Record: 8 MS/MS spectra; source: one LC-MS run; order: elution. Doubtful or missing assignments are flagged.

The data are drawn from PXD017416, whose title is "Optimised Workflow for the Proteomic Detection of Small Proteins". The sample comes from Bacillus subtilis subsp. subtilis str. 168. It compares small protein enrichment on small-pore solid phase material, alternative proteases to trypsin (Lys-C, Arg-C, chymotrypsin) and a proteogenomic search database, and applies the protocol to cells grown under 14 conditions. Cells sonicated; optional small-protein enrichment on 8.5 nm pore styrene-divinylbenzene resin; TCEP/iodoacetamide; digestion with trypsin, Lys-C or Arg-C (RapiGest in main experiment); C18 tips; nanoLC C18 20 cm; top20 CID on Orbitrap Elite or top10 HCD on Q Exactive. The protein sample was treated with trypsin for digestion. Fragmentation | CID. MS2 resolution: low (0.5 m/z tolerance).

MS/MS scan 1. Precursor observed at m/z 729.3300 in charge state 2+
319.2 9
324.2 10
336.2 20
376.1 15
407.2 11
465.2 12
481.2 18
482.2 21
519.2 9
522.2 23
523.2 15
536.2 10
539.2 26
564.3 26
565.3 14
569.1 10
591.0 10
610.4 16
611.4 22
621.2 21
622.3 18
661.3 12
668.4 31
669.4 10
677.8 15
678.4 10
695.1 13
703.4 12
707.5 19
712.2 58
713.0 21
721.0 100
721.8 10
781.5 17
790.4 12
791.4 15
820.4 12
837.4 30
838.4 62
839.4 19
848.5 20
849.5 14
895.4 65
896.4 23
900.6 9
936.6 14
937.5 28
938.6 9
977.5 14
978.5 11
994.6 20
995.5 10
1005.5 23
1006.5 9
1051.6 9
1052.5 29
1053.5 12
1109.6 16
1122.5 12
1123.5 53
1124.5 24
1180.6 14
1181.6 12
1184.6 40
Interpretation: (+57.02)-YDADVNLEYNGK, 70% / other, 30%
Interpreted peaks:
b9-NH3: 1123.5
y7: 837.4
b9-NH3 isotope: 1124.5
b4: 522.2
b5: 621.2
b7: 848.5
b2: 336.2
y4: 481.2
y5 or y11-H2O²⁺: 610.4
b7 isotope: 849.5
b8: 977.5
y8: 936.6
y7-NH3 or a7: 820.4
y10 or b9-H2O: 1122.5
b3: 407.2
b8 isotope: 978.5
y9: 1051.6

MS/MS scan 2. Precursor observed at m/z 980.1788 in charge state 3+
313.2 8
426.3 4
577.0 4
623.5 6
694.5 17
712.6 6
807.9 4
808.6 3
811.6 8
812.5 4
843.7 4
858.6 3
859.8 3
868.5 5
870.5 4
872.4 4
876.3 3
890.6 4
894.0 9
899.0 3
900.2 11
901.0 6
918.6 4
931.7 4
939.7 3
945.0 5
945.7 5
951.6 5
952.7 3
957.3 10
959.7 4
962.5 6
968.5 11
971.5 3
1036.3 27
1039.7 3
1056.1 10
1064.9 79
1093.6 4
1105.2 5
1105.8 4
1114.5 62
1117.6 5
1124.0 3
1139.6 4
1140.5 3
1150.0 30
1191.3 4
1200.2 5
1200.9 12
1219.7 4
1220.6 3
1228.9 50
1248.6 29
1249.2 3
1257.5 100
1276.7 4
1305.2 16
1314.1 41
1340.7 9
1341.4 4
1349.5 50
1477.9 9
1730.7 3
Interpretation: (+57.02)-ALAIGGTAVGTGINAHPEFGELVSEEITK, 75% / other, 25%
Interpreted peaks:
y25²⁺: 1257.5
y20²⁺: 1064.9
y21²⁺: 1114.5
y24²⁺: 1228.9
y27²⁺: 1349.5
y26²⁺: 1314.1
y22²⁺: 1150.0
y25-H2O²⁺ or y25-NH3²⁺: 1248.6
y19²⁺: 1036.3
b8-H2O: 694.5
y27³⁺: 900.2
y17²⁺: 957.3
y13: 1477.9
y27-H2O³⁺: 894.0
b9: 811.6
b3: 313.2
b7-H2O: 623.5
b8: 712.6
b11-H2O: 951.6
y21-H2O²⁺: 1105.2
b10: 868.5
y23²⁺: 1200.2
y14²⁺: 807.9
b13: 1139.6
b9 isotope: 812.5
y8: 918.6
y23-H2O²⁺: 1191.3
b4: 426.3
y15²⁺: 843.7
b13 isotope: 1140.5
b11-H2O isotope: 952.7

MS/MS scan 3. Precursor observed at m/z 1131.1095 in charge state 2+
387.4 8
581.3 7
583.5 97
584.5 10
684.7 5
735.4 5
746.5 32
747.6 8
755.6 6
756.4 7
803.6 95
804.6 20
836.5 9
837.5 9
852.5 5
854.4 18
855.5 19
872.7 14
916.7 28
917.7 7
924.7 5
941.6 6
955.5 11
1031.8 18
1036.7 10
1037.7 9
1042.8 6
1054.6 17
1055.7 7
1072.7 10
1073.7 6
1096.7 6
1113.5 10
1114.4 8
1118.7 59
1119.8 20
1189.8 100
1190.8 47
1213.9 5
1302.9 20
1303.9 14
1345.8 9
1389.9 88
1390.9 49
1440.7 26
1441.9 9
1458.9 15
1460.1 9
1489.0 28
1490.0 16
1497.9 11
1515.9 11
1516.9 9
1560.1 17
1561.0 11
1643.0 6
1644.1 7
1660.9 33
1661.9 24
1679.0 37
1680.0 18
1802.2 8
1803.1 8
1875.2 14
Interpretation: TATSVNQAVSIASDIGYPVLVR, 99%
Matched intensity: 86%
Interpreted peaks:
y11: 1189.8
y5: 583.5
y7: 803.6
y13: 1389.9
y10: 1118.7
y13 isotope: 1390.9
y11 isotope: 1190.8
b17: 1679.0
b17-H2O: 1660.9
y6: 746.5
y14: 1489.0
y8: 916.7
b17-H2O isotope: 1661.9
y10 isotope: 1119.8
y12: 1302.9
y7 isotope: 804.6
b9-NH3: 855.5
b17 isotope: 1680.0
y9: 1031.8
b11-H2O: 1054.6
y15: 1560.1
y14 isotope: 1490.0
b15: 1458.9
y12 isotope: 1303.9
b9: 872.7
b19: 1875.2
b16: 1515.9
y15 isotope: 1561.0
b16-H2O: 1497.9
b11: 1072.7
y5 isotope: 584.5
b14: 1345.8
b16 isotope: 1516.9
b15 isotope: 1460.1
y17: 1802.2
y6 isotope: 747.6
y17 isotope: 1803.1
y3: 387.4
y8 isotope: 917.7
b8-NH3: 756.4
b10-H2O: 941.6
b8-H2O: 755.6
b11 isotope: 1073.7
b13-NH3: 1213.9

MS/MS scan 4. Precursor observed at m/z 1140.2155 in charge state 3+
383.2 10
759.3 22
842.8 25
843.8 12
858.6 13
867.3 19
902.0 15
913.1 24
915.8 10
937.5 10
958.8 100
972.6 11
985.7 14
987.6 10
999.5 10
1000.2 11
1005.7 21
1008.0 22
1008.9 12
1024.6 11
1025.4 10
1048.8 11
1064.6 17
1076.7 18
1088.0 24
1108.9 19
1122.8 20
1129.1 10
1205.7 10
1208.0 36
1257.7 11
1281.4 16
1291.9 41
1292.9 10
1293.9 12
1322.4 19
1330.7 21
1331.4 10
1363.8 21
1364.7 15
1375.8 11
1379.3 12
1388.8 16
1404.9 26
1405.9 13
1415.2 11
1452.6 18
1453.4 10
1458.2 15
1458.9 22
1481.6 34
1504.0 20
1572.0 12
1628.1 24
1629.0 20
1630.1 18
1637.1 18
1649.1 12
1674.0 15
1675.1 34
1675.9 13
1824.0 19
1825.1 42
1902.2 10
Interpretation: (+57.02)-SAIANAEHNYEMDANNLVISQAFVDEGPTLK, 15% / SAIANAEH(+57.02)NYEMDANNLVISQAFVDEGPTLK, 15% / other, 70%
Same sequence; the site is what is uncertain.
Interpreted peaks under the best match:
b17²⁺ or y18²⁺: 958.8
y12: 1291.9
b22²⁺: 1208.0
b27²⁺: 1481.6
y13: 1404.9
b30-H2O²⁺: 1628.1
b24²⁺: 1330.7
y9: 1005.7
y14: 1504.0
b30²⁺: 1637.1
y10: 1076.7
b19²⁺: 1064.6
b12: 1388.8
b23²⁺: 1281.4
b16²⁺: 902.0
y13 isotope: 1405.9
y8: 858.6
b25-H2O²⁺: 1379.3
b11: 1257.7
y9-H2O: 987.6
y12 isotope: 1292.9

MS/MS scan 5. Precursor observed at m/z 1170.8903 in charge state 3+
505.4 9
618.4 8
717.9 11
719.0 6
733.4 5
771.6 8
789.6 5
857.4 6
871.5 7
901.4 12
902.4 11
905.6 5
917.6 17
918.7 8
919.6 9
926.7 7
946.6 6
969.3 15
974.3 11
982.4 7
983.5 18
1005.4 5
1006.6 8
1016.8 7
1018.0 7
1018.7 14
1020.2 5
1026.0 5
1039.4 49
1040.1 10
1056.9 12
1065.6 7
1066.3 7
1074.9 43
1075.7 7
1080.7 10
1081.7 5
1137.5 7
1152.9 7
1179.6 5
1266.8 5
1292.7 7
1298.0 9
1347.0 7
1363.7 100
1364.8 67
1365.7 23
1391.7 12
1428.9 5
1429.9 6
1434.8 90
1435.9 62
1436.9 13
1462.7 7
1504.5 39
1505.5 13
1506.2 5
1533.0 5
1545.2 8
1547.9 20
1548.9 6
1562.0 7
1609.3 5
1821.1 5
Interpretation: YMQPASDREDVVLC(+57.02)ADLIAPEGYGEIIGGSER, 90%
Matched intensity: 61%
Termini: one end was not made by the enzyme
Interpreted peaks:
y13: 1363.7
y14: 1434.8
y13 isotope: 1364.8
y14 isotope: 1435.9
b18²⁺: 1039.4
b19²⁺: 1074.9
y15: 1547.9
y9: 917.6
b12: 1391.7
y14²⁺: 717.9
y27³⁺ or b17-NH3²⁺: 974.3
y10: 1080.7
y5: 505.4
b23²⁺: 1298.0
y29²⁺: 1545.2
y6: 618.4
y9 isotope: 918.7
y11: 1137.5
b19-H2O²⁺: 1065.6
b11: 1292.7
y15 isotope: 1548.9
y12: 1266.8
y10 isotope: 1081.7

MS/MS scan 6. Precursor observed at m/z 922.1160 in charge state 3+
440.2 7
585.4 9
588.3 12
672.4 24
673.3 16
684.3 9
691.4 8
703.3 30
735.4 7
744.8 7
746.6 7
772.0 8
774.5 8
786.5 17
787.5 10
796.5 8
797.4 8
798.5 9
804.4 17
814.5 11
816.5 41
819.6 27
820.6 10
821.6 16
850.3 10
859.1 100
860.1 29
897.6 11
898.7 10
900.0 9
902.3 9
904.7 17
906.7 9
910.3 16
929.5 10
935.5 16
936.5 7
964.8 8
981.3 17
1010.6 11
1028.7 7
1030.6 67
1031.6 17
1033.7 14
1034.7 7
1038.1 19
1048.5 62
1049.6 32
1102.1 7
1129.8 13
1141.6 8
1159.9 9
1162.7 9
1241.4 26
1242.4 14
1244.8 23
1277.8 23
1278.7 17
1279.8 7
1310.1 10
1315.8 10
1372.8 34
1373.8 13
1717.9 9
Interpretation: (+26.02)-EKYDELMLPENVDELTFSSTHLK, 85% / other, 15%
Matched intensity: 55%
Interpreted peaks:
y15²⁺: 859.1
b8-H2O: 1030.6
b8: 1048.5
b8 isotope: 1049.6
y7: 819.6
y21²⁺: 1241.4
y6: 672.4
y11: 1277.8
b8-H2O isotope: 1031.6
b6-H2O: 786.5
y11 isotope: 1278.7
b6: 804.4
y17²⁺: 981.3
b7: 935.5
y9: 1033.7
b6-H2O isotope: 787.5
b22²⁺: 1310.1
y7 isotope: 820.6
y10: 1162.7
y20²⁺: 1159.9
y16-H2O²⁺: 906.7
y5: 585.4
b5: 691.4
b16-H2O²⁺: 964.8
b7 isotope: 936.5
b12²⁺: 744.8
y18-H2O²⁺: 1028.7
y19²⁺: 1102.1
y9 isotope: 1034.7

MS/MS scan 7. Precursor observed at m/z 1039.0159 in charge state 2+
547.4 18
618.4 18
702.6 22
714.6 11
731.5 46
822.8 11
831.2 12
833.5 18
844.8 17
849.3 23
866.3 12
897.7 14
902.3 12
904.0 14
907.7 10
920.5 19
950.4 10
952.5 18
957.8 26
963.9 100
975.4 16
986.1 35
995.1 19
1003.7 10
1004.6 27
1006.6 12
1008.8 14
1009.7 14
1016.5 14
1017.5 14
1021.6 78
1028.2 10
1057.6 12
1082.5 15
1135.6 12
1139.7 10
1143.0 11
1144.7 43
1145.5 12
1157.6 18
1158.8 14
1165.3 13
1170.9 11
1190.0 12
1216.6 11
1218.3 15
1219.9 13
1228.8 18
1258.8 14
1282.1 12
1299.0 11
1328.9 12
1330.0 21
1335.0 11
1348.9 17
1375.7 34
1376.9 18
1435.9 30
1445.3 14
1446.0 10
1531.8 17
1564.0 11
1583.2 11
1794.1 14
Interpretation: MLADLAVNDLTAFNQLADAA, 80% / other, 20%
Interpreted peaks:
y10: 1021.6
b13: 1375.7
y8: 849.3
y7: 702.6
y9: 920.5
b11: 1157.6
b13 isotope: 1376.9
b12: 1228.8
b7: 714.6
b11-H2O: 1139.7

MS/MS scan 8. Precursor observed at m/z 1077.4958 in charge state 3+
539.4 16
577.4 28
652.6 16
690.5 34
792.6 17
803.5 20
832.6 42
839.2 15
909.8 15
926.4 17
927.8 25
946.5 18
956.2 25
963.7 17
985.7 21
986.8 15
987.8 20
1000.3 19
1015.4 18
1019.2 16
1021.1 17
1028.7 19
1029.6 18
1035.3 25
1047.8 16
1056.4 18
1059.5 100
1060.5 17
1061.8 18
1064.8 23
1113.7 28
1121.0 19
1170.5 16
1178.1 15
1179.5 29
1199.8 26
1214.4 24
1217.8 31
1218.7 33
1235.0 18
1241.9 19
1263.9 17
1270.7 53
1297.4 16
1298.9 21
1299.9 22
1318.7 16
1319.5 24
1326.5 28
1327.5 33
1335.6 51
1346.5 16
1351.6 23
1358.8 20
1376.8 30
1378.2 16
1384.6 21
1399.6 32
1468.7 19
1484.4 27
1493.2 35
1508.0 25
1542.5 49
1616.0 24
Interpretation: AFN(+0.98)EDPDTHAVIMIGEIGGTAEEEAAEWVK, 55% / other, 45%
Interpreted peaks:
b26²⁺: 1335.6
b29²⁺: 1542.5
y7: 832.6
b28²⁺: 1493.2
y25²⁺: 1327.5
y13: 1376.8
b28-H2O²⁺: 1484.4
y12: 1319.5
b9: 1028.7